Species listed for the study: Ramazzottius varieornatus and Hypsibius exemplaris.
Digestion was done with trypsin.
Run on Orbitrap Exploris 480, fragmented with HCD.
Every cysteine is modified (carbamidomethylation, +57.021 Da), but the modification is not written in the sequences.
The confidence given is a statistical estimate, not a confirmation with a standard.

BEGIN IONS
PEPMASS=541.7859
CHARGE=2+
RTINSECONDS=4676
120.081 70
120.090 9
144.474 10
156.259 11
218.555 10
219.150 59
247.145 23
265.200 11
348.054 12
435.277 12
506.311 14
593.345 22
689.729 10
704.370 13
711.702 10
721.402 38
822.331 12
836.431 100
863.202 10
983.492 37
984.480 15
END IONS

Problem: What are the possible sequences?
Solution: VFDQSAIFR
Estimated confidence: very high, 99%
Other contenders: none

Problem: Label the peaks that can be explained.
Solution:
m/z 435.277: y3
m/z 506.311: y4
m/z 593.345: y5
m/z 721.402: y6
m/z 836.431: y7
m/z 983.492: y8
m/z 247.145: b2
m/z 704.370: y6-NH3
m/z 219.150: a2
m/z 120.081: imm F

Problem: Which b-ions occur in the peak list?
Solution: b2.

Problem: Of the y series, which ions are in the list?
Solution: y3, y4, y5, y6, y7 and y8.

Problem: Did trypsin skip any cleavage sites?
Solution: Zero.

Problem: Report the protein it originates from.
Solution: Uncharacterized protein (BV898_01398, A0A1W0XBC3, Hypsibius exemplaris), residues 107 to 115.